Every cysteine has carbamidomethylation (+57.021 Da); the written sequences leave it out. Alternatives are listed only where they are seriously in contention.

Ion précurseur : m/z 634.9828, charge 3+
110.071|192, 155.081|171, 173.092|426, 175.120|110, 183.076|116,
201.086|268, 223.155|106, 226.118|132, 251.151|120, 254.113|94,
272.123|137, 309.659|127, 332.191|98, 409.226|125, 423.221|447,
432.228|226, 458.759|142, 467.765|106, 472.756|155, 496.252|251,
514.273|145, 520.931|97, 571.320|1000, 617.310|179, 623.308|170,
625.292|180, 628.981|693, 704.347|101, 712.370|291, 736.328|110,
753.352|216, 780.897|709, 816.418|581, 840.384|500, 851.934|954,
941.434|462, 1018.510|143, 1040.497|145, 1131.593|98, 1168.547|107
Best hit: EAAAHRVQVTSQEYSAR
Confidence: confident, 99%
Formula: C79H127N27O28; Precursor mass error: -4.1 ppm; Explained intensity: 73%; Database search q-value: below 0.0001; Organism: Mus musculus
Peak assignments: imm(H) (110.071) | a2 (173.092) | y1 (175.120) | b2-H2O (183.076) | b2 (201.086) | b3-H2O (254.113) | b3 (272.123) | b6-H2O^2 (309.659) | b8-H2O^2 (423.221) | b8^2 (432.228) | b9-H2O^2 (472.756) | y4 (496.252) | y5 (625.292) | parent-H2O^3 (628.981) | b13^2 (704.347) | y12^2 (712.370) | y6-NH3 (736.328) | y6 (753.352) | y13^2 (780.897) | y14^2 (816.418) | y7 (840.384) | y15^2 (851.934) | y8 (941.434) | y9 (1040.497) | y10 (1168.547)

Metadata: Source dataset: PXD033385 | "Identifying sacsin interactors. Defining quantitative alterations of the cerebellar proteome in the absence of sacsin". Organisms in this study: Homo sapiens and Mus musculus. Conditions of this sample: strain: C57BL/6; material: cerebellum; genotype: Sacs knockout; extract: whole tissue lysate (8 M urea); method: Orbitrap Exploris 480. Peptides were generated by digestion with trypsin. Precursors were fragmented using HCD.